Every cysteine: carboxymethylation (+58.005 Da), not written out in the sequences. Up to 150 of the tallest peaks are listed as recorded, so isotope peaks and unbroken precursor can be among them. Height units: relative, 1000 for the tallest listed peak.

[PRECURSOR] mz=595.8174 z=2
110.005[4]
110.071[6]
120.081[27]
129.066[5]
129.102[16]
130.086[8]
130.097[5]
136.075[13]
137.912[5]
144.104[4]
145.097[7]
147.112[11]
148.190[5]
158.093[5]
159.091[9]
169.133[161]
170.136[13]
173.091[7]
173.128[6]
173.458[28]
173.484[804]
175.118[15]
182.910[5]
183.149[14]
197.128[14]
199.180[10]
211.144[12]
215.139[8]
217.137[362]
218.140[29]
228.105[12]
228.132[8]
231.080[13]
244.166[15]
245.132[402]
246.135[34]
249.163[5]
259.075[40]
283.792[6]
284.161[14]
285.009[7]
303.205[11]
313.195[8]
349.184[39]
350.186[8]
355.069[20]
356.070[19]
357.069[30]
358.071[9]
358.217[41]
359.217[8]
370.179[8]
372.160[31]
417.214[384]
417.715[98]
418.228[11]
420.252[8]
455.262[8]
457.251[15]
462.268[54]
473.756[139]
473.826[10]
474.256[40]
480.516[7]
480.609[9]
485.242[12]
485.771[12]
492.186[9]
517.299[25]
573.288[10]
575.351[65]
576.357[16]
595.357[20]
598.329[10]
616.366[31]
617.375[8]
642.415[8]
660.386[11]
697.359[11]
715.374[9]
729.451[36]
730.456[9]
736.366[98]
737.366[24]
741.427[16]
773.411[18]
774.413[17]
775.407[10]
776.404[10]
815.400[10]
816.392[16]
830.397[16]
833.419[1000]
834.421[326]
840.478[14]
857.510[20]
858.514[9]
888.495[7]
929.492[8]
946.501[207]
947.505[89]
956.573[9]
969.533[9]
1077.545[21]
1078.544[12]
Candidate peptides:
- LMLPCLISSR, 99%
PTMs: only the fixed ones
Elemental formula: C51H91N13O15S2
Monoisotopic mass: 1189.6199 Da
Precursor mass error: +0.3 ppm
Identified fragments: y_7 = 833.419, b_2 = 245.132, y_7^2 = 417.214, a_2 = 217.137, y_7 13C = 834.421, y_8 = 946.501, y_8^2 = 473.756, y_6 = 736.366, y_7^2 13C = 417.715, y_8 13C = 947.505, y_5 = 575.351, y_4 = 462.268, b_3 = 358.217, internal PC = 259.075, y_8^2 13C = 474.256, y_3 = 349.184, b_2 13C = 246.135, internal LPC = 372.160, a_2 13C = 218.140, y_6 13C = 737.366, y_9 = 1077.545, y_5 13C = 576.357, y_7-NH3 = 816.392, y_1 = 175.118, internal LP-CO = 183.149, internal PC-CO = 231.080, y_9 13C = 1078.544, internal LPCL = 485.242, internal LP = 211.144, b_8 = 929.492, y_3 13C = 350.186, b_3 13C = 359.217, y_1-NH3 = 158.093

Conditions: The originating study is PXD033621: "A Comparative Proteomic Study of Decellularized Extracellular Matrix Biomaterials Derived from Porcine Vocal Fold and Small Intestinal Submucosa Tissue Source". Derived from Sus scrofa. Experimental condition: material: vocal fold; treatment: native (not decellularized). Digestion was done with trypsin. Instrument: Orbitrap Fusion.